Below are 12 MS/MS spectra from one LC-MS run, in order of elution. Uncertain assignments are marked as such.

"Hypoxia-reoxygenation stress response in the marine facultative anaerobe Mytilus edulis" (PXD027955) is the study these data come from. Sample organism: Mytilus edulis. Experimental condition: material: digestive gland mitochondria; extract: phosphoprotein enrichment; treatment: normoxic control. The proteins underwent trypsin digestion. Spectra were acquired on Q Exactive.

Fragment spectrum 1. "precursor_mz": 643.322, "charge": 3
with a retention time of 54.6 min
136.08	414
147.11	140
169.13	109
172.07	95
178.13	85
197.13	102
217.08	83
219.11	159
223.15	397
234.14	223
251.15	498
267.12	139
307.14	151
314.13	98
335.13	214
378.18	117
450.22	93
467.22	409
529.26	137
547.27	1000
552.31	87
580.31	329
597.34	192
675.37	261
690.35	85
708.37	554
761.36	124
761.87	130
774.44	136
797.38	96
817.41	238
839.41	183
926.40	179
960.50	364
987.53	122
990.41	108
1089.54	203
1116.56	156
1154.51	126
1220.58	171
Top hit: HLVDLQ[Deamidated]MEGEVKPSESK isolated at M+1, fair; alternatively HLVDLQMEGEVKPSESK isolated at M+2, speculative
Explained peaks (best match):
147.11  y(1)
234.14  y(2)
450.22  y(4)
547.27  y(5)
675.37  y(6)
774.44  y(7)
960.50  y(9)
1089.54  y(10)
1220.58  y(11)
251.15  b(2)
529.26  y(5)-H2O
223.15  a(2)
217.08  internal SE
314.13  internal PSE

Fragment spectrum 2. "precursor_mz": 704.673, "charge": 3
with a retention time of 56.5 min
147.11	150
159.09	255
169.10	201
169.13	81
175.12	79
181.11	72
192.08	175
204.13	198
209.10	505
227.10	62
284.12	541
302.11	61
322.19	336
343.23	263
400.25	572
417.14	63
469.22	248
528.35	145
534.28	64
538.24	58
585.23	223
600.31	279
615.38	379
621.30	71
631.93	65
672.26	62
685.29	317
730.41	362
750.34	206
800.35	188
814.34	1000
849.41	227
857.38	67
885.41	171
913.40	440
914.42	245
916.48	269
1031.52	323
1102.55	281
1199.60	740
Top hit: AHLM[Oxidation]SEEVPADWDSK[Carbamidomethyl]PVK, tentative; alternatively AHLM[Oxidation]SEEVPADWDSKPVK[Carbamidomethyl], speculative
Explained peaks (best match):
147.11  y(1)
343.23  y(3)
528.35  y(4)
615.38  y(5)
730.41  y(6)
916.48  y(7)
1031.52  y(8)
1102.55  y(9)
1199.60  y(10)
600.31  y(10)++
209.10  b(2)
322.19  b(3)
469.22  b(4)
685.29  b(6)
814.34  b(7)
913.40  b(8)
538.24  b(5)-H2O
621.30  b(6)-CH4SO
750.34  b(7)-CH4SO
849.41  b(8)-CH4SO
181.11  a(2)
885.41  a(8)
169.10  internal PA
284.12  internal PAD
302.11  internal DW
417.14  internal DWD
585.23  internal PADWD
672.26  internal PADWDS
159.09  imm W

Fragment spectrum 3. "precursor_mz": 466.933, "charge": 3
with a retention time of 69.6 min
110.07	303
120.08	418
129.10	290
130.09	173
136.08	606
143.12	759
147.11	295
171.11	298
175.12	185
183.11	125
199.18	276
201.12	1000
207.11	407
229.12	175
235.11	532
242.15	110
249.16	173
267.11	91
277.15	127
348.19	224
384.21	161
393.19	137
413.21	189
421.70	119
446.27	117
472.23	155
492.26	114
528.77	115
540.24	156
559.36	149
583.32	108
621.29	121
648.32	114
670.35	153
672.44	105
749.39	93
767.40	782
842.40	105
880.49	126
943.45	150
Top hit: AVAYLLPSGLHEK isolated at M+1, firm
Explained peaks:
147.11  y(1)
413.21  y(3)
207.11  y(3)++
583.32  y(5)
670.35  y(6)
767.40  y(7)
384.21  y(7)++
880.49  y(8)
171.11  b(2)
242.15  b(3)
129.10  y(1)-H2O
130.09  y(1)-NH3
749.39  y(7)-H2O
143.12  a(2)
235.11  internal AY
249.16  internal YL-CO
267.11  internal HE
277.15  internal YL
348.19  internal AYL
492.26  internal PSGLH
110.07  imm H
136.08  imm Y

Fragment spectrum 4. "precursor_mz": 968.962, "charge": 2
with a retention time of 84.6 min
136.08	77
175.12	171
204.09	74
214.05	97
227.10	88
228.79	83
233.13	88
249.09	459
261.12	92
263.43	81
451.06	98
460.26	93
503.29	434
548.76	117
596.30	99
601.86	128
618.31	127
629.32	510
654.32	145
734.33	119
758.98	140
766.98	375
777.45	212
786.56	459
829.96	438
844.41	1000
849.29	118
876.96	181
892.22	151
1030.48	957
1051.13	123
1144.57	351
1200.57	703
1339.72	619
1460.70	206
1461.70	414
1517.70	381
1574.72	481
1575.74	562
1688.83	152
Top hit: TM[Oxidation]IGGPYGLGEPEDQSLR isolated at M+1, firm
Explained peaks:
175.12  y(1)
503.29  y(4)
618.31  y(5)
844.41  y(7)
1030.48  y(9)
1200.57  y(11)
1460.70  y(13)
1517.70  y(14)
1574.72  y(15)
249.09  b(2)
227.10  internal EP
233.13  internal M[Oxidation]I-CO
261.12  internal M[Oxidation]I
136.08  imm Y
1461.70  y(13) iso1

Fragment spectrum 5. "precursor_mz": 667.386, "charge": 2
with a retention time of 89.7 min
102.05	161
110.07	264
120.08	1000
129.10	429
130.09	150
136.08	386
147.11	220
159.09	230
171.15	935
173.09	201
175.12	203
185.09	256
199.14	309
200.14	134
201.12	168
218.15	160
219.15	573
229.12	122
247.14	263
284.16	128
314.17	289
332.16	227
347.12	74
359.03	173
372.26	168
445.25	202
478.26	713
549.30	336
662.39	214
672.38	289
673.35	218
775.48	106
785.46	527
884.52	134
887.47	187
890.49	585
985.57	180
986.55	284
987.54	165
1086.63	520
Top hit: FVTTVLNIAAQR isolated at M+1, firm
Explained peaks:
175.12  y(1)
445.25  y(4)
672.38  y(6)
785.46  y(7)
884.52  y(8)
985.57  y(9)
1086.63  y(10)
247.14  b(2)
219.15  a(2)
120.08  imm F

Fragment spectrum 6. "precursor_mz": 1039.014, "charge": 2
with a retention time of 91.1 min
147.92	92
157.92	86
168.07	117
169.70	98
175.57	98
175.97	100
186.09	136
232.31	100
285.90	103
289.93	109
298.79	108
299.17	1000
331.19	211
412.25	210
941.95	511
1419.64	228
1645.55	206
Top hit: NAIIVFSDGEVNAGTQEPSK isolated at M+1, speculative; alternatively NAIIVFSDGEVN[Deamidated]AGTQEPSK, speculative; alternatively NAIIVFSDGEVNAGTQ[Deamidated]EPSK, speculative
Explained peaks (best match):
331.19  y(3)
186.09  b(2)
299.17  b(3)
412.25  b(4)

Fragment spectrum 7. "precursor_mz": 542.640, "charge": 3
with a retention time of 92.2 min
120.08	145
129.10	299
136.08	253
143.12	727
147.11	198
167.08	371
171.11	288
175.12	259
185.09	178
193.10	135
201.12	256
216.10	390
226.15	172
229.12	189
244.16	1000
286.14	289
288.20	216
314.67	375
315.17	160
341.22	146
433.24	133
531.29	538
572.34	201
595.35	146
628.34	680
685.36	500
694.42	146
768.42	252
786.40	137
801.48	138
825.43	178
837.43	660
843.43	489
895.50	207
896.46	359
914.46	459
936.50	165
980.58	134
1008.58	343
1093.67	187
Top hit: EMLLRPDVVSQIPK isolated at M+1, tentative
Explained peaks:
147.11  y(1)
244.16  y(2)
572.34  y(5)
129.10  y(1)-H2O
226.15  y(2)-H2O
837.43  b(7)-H2O
936.50  b(8)-H2O

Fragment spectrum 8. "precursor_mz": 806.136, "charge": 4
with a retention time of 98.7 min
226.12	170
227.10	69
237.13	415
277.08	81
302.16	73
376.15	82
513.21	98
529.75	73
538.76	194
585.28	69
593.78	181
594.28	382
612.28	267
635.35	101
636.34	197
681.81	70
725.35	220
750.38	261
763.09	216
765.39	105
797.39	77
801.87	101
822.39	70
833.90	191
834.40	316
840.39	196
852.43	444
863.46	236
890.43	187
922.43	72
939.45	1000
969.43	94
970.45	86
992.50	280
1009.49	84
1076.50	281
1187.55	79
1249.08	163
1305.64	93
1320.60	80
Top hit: HVM[Oxidation]EVIDEETNKLSFLDQHSSEFNVTR isolated at M+1, good; alternatively HVM[Oxidation]EVIDEETN[Deamidated]KLSFLDQHSSEFNVTR, speculative
Explained peaks (best match):
636.34  y(5)
765.39  y(6)
852.43  y(7)
939.45  y(8)
1076.50  y(9)
538.76  y(9)++
833.90  y(14)++
890.43  y(15)++
237.13  b(2)
513.21  b(4)
612.28  b(5)
725.35  b(6)
840.39  b(7)
969.43  b(8)
834.40  y(7)-H2O
922.43  y(8)-NH3
529.75  y(9)-H2O++
1187.55  y(10)-NH3
593.78  y(10)-H2O++
594.28  b(5)-H2O
822.39  b(7)-H2O
277.08  internal M[Oxidation]E
376.15  internal VM[Oxidation]E

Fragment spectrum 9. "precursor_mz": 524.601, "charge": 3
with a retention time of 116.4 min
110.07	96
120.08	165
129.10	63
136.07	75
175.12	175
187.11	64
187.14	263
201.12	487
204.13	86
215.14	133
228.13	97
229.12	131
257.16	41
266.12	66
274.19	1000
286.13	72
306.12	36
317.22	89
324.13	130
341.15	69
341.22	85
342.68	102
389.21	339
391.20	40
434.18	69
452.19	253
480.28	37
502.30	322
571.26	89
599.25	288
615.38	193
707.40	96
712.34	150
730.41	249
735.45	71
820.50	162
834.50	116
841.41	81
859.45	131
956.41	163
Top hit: ADHQFLEDLIDVR isolated at M+1, firm
Explained peaks:
175.12  y(1)
274.19  y(2)
389.21  y(3)
502.30  y(4)
615.38  y(5)
730.41  y(6)
859.45  y(7)
324.13  b(3)
452.19  b(4)
599.25  b(5)
712.34  b(6)
956.41  b(8)
257.16  y(2)-NH3
306.12  b(3)-H2O
434.18  b(4)-H2O
571.26  a(5)
201.12  internal DL-CO
229.12  internal DL
266.12  internal HQ
110.07  imm H
120.08  imm F

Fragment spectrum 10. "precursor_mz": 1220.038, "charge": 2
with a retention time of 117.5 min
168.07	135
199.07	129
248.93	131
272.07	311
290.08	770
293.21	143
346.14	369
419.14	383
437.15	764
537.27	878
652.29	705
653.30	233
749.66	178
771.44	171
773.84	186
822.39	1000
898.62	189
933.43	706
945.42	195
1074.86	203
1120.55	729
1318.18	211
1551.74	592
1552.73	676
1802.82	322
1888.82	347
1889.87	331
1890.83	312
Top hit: EC[Carbamidomethyl]FLSSYSTN[Deamidated]EGLQGLDGGFEK, tentative; alternatively EC[Carbamidomethyl]FLSSYSTNEGLQGLDGGFEK isolated at M+1, speculative
Explained peaks (best match):
537.27  y(5)
652.29  y(6)
822.39  y(8)
1120.55  y(11)
1552.73  y(15)
1802.82  y(17)
1889.87  y(18)
945.42  y(18)++
290.08  b(2)
437.15  b(3)
933.43  y(9)-NH3
272.07  b(2)-H2O
419.14  b(3)-H2O

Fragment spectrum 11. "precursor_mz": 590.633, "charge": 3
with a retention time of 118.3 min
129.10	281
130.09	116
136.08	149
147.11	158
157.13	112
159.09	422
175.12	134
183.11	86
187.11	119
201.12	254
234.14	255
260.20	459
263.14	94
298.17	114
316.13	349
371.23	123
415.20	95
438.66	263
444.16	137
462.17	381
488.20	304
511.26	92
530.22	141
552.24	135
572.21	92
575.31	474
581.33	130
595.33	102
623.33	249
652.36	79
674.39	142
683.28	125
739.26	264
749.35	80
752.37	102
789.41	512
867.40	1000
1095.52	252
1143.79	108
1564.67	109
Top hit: ALMHGIEDIDVWELK isolated at M+1, firm
Explained peaks:
147.11  y(1)
260.20  y(2)
575.31  y(4)
674.39  y(5)
789.41  y(6)
623.33  b(6)
752.37  b(7)
867.40  b(8)
1095.52  b(10)
129.10  y(1)-H2O
130.09  y(1)-NH3
371.23  y(3)-H2O
157.13  a(2)
595.33  a(6)
316.13  internal WE
415.20  internal VWE
530.22  internal DVWE
159.09  imm W

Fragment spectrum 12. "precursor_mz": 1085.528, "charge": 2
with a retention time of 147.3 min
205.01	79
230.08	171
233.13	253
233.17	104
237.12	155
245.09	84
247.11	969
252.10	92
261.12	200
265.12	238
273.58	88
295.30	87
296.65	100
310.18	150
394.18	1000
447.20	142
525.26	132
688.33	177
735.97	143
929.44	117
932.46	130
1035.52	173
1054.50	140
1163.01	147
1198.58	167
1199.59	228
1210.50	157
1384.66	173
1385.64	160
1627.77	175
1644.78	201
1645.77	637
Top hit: YTFLPYWYTVFYNTYK isolated at M+1, firm
Explained peaks:
310.18  y(2)
688.33  y(5)
1035.52  y(8)
1198.58  y(9)
1384.66  y(10)
265.12  b(2)
525.26  b(4)
1644.78  b(12)
1627.77  y(12)-NH3
247.11  b(2)-H2O
394.18  b(3)-H2O
237.12  a(2)
233.13  internal PY-CO
261.12  internal PY
447.20  internal PYW
1199.59  y(9) iso1
1645.77  b(12) iso1